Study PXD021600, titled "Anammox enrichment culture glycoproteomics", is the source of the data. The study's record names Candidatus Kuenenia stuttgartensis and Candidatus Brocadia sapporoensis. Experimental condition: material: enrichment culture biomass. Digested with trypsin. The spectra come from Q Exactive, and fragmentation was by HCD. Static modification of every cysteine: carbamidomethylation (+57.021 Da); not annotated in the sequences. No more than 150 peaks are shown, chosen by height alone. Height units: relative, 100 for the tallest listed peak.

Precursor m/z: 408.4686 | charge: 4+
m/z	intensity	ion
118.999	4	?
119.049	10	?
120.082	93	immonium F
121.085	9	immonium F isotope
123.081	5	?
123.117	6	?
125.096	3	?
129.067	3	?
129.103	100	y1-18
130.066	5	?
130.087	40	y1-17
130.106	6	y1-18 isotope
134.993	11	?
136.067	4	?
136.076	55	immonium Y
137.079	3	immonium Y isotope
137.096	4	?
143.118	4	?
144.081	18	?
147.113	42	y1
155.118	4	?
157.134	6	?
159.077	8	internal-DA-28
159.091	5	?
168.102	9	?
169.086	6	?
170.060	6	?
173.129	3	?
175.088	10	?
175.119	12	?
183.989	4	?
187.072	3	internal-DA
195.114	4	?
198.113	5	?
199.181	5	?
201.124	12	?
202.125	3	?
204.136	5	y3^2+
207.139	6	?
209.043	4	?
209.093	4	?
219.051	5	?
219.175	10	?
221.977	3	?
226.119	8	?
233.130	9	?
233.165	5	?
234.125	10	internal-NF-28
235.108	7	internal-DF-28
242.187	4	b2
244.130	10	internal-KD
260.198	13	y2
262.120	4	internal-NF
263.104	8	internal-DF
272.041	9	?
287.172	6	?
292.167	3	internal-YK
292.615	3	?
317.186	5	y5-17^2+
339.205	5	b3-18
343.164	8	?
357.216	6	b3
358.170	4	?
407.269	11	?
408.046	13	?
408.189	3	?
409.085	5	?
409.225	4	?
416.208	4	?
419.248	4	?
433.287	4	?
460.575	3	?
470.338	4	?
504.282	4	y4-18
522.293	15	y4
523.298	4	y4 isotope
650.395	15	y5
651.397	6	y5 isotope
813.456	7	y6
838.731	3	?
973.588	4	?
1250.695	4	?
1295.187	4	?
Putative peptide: LKDAENFYKDFLK
Probability: 0.99
Runners-up: none
Modifications: none
Formula: C77H115N17O22
Calculated mass: 1629.8403 Da
Explained intensity: 60%
Bond coverage: 8 of 12
Source protein: Conserved hypothetical thioredoxin protein (KsCSTR_03830, Q1PXU8)
Residues: 54-66
Species: Kuenenia stuttgartiensis
Measured neutral mass: 1629.845 Da
Residues whose order the peaks leave open: L1-K2, A4-F7